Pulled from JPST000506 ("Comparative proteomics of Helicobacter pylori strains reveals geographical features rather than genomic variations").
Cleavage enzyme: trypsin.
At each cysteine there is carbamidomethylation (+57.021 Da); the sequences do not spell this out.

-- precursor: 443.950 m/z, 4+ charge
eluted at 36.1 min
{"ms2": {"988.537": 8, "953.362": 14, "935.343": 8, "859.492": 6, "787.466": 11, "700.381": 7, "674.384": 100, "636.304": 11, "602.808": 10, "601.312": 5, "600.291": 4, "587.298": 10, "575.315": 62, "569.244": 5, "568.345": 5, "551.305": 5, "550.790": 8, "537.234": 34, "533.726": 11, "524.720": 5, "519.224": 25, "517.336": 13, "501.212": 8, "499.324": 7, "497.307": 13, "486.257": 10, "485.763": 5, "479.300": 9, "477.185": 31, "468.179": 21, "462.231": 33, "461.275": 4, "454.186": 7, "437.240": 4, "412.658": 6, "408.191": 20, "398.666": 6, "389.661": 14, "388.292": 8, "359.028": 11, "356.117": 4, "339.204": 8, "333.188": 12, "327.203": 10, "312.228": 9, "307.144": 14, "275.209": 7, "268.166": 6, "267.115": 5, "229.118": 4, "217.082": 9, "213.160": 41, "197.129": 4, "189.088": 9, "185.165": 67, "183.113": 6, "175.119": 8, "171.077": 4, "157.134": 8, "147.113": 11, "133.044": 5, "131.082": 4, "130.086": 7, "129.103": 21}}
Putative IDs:
- EHM(+15.99)HCIEIAVETCK	confident
Modified residues: oxidation on M3
Molecular formula: C72H117N21O25S3
Matched intensity: 29%
Protein match: 4-hydroxy-tetrahydrodipicolinate synthase (dapA, A0AAE7ANC8)
Residues: 55-68
Organism: Helicobacter pylori
Neutral mass: 1771.771 Da
Residues whose order the peaks leave open: E1-C5
Annotated peaks: 129.103 [y1-H2O+] | 130.086 [y1-NH3+] | 133.044 [immonium C(cam)] | 147.113 [y1+] | 307.144 [y2+] | 356.117 [b5++] | 408.191 [y3+] | 412.658 [b6++] | 468.179 [b7-H2O++] | 477.185 [b7++] | 519.224 [y4-H2O+] | 524.720 [b8-H2O++] | 533.726 [b8++] | 537.234 [y4+] | 569.244 [b9++] | 636.304 [y5+] | 935.343 [b7-H2O+] | 953.362 [b7+]